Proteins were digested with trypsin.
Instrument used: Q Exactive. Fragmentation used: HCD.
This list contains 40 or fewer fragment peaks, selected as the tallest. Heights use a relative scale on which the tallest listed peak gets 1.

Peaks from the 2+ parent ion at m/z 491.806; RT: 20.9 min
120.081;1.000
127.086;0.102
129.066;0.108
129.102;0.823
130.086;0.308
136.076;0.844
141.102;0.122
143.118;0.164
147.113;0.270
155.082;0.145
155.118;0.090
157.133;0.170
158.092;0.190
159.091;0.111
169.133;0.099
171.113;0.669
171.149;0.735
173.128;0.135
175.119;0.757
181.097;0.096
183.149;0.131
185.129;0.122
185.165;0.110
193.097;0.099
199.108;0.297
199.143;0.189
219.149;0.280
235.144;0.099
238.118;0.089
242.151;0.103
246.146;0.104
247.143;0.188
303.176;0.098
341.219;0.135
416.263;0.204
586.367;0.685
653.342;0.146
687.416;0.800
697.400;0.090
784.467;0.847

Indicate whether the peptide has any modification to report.
No modification to report.

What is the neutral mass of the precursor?
The neutral mass is 981.597 Da, from (m/z − 1.00728) × 2.

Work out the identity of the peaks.
y1 +R 175.119, y2 +Q 303.176, y3 +L 416.263, y5 +GL 586.367, y6 +T 687.416, y7 +P 784.467, b2 +VV 199.143, y1-NH3 158.092, a2 171.149

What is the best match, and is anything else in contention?
1. VVPTGLLQR: 99%

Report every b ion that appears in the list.
b2.